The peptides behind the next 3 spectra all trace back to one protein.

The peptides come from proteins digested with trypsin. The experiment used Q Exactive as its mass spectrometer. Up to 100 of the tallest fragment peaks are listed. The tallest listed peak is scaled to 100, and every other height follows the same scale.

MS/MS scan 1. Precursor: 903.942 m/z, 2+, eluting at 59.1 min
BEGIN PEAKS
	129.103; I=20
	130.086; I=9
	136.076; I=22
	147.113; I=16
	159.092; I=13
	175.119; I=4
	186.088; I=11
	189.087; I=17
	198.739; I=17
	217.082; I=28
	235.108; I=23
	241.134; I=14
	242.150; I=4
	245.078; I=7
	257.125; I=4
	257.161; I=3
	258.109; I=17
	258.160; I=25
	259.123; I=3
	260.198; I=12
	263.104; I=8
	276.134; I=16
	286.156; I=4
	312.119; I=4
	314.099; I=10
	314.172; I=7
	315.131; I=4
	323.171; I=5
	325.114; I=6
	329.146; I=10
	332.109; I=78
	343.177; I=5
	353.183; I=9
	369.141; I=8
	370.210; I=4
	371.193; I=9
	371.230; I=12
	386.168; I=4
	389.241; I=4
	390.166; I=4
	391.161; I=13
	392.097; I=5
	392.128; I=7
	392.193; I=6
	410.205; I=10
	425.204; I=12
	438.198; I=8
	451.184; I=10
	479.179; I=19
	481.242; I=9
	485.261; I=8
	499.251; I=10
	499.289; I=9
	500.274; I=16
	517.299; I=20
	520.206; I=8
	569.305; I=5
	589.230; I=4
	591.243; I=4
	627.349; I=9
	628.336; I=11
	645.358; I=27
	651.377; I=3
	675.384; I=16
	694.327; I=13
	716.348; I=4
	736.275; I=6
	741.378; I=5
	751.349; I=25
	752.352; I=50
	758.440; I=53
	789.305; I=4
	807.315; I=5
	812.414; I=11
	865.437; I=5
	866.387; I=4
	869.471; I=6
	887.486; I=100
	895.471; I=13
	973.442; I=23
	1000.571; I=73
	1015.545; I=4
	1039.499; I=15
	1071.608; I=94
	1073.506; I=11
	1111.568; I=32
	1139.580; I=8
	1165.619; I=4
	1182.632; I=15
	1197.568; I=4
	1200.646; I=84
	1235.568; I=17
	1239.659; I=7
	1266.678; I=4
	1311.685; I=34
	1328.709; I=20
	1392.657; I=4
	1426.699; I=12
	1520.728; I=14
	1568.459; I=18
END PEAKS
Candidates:
- SEDFQEAIELQQEIK (firm)
Identified fragments: {"129.103": "y1-H2O", "130.086": "y1-NH3", "147.113": "y1", "189.087": "a2", "217.082": "b2", "235.108": "DF-CO internal", "242.150": "LQ internal", "245.078": "ED internal", "257.125": "QQ internal", "258.109": "QE internal", "260.198": "y2", "263.104": "DF internal", "276.134": "FQ internal", "314.099": "b3-H2O", "314.172": "EAI internal", "329.146": "QEA internal", "332.109": "b3", "353.183": "ELQ-H2O internal", "370.210": "LQQ internal", "371.193": "ELQ internal", "371.230": "y3-H2O", "386.168": "QQE internal", "389.241": "y3", "391.161": "DFQ internal", "451.184": "a4", "479.179": "b4", "499.251": "ELQQ internal", "499.289": "y4-H2O", "500.274": "y4-NH3", "517.299": "y4", "520.206": "EDFQ internal", "589.230": "b5-H2O", "627.349": "y5-H2O", "628.336": "y5-NH3", "645.358": "y5", "736.275": "b6", "758.440": "y6", "789.305": "b7-H2O", "807.315": "b7", "869.471": "y7-H2O", "887.486": "y7", "1000.571": "y8", "1071.608": "y9", "1182.632": "y10-H2O", "1200.646": "y10", "1311.685": "y11-NH3", "1328.709": "y11"}

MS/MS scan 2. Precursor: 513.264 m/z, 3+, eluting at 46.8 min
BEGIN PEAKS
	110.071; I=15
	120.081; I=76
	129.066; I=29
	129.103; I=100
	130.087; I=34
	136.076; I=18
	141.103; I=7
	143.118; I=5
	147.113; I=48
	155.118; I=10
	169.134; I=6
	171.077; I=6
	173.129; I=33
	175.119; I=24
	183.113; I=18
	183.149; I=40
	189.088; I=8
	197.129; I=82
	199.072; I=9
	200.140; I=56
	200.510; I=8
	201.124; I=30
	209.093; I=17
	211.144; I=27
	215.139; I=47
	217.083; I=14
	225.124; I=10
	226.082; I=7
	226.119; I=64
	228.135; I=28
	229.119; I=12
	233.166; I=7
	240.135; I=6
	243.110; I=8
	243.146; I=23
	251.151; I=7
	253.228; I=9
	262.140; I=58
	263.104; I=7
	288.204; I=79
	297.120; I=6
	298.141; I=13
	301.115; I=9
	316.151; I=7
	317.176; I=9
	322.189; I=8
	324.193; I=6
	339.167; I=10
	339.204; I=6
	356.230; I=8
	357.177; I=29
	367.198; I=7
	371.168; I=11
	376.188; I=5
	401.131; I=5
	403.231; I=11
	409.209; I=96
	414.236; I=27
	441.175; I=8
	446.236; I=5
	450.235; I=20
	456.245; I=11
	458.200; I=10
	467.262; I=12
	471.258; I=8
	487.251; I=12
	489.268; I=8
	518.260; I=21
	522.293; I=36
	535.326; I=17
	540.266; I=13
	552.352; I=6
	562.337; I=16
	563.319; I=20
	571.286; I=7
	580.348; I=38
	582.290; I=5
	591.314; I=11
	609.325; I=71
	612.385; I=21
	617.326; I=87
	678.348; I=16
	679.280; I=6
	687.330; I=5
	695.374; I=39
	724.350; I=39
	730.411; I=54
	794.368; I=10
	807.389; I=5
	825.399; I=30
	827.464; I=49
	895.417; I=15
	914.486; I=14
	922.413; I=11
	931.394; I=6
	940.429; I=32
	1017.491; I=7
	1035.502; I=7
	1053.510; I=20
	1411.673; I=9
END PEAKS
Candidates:
- EINKIDTDSLFDK (firm)
Identified fragments: {"120.081": "Imm-F", "129.103": "y1-H2O", "130.087": "y1-NH3", "147.113": "y1", "215.139": "a2", "225.124": "b2-H2O", "262.140": "y2", "298.141": "DSL-H2O internal", "316.151": "DSL internal", "339.167": "b3-H2O", "356.230": "INK internal", "357.177": "b3", "376.188": "LFD internal", "409.209": "y3", "467.262": "b4-H2O", "471.258": "NKID internal", "518.260": "y9-H2O²⁺", "522.293": "y4", "580.348": "b5-H2O", "609.325": "y5", "687.330": "b12-H2O²⁺", "695.374": "b6-H2O", "724.350": "y6", "807.389": "y7-H2O", "825.399": "y7", "922.413": "y8-H2O", "940.429": "y8", "1035.502": "y9-H2O", "1053.510": "y9"}

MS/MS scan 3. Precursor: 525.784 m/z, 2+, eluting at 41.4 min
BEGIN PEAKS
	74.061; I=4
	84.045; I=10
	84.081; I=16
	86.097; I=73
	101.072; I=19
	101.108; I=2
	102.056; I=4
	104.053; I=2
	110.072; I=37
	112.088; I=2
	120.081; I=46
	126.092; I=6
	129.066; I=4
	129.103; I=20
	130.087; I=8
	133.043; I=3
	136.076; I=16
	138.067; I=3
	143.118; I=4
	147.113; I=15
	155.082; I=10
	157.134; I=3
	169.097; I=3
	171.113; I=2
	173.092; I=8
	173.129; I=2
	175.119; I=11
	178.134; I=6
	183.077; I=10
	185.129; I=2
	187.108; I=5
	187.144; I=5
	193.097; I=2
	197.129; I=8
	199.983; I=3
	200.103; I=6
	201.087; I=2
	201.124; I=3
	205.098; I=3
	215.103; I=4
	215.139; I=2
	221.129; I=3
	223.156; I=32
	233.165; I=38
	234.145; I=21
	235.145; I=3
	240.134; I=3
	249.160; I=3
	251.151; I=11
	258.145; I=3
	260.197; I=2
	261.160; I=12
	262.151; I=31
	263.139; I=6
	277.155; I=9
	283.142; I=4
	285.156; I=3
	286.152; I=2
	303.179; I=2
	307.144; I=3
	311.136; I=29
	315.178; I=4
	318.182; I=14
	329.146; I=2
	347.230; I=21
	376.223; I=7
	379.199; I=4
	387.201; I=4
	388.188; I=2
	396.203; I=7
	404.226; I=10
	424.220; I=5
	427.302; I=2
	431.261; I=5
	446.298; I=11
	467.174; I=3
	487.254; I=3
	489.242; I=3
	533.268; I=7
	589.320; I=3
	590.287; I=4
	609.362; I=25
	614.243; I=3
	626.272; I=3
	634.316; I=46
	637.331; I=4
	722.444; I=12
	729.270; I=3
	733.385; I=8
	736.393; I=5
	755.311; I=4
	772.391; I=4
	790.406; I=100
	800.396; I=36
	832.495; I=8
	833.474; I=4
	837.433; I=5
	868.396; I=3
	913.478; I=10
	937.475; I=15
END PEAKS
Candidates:
- LFGVTETGAR (firm)
Identified fragments: {"74.061": "Imm-T", "84.045": "Imm-E-H2O", "86.097": "Imm-L/I", "102.056": "Imm-E", "112.088": "Imm-R-NH3", "120.081": "Imm-F", "175.119": "y1", "233.165": "a2", "240.134": "GVT-H2O internal", "258.145": "GVT internal", "261.160": "b2", "286.152": "y3-NH3", "303.179": "y3", "318.182": "b3", "387.201": "y4-NH3", "404.226": "y4", "533.268": "y5", "634.316": "y6", "733.385": "y7", "772.391": "y8-H2O", "790.406": "y8", "937.475": "y9"}

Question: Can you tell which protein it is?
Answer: ABC transporter ATP-binding protein (FUT82_03055, A0A0B7GZ12, Treponema phagedenis).

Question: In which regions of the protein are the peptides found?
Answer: LFGVTETGAR (8-17), SEDFQEAIELQQEIK (195-209), EINKIDTDSLFDK (393-405).

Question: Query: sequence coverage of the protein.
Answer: They account for 38 of the protein's 573 residues (7%).